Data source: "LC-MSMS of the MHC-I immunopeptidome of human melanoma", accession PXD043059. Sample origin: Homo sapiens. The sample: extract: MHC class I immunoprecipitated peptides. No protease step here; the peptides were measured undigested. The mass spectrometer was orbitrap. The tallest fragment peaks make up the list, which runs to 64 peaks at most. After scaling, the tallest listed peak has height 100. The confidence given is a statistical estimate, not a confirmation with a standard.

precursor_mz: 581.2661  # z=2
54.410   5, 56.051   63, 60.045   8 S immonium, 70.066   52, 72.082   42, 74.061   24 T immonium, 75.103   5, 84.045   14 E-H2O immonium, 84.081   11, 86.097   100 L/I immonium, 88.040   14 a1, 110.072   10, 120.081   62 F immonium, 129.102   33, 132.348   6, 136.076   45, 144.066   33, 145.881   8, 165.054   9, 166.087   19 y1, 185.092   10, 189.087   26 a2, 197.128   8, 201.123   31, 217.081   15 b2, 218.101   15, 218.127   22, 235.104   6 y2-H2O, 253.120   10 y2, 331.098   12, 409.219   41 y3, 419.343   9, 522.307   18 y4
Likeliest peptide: DTM(+15.99)EFIRSF
Probability: 98%
Modifications: oxidation on M3; Molecular formula: C51H76N12O17S; Error: +0.4 ppm; Explained intensity: 46%; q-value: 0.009; Protein: Centriolar coiled-coil protein of 110 kDa (CCP110, O43303); Residues: 829-837; Stretches of unproven order: D1-T2, M3-F5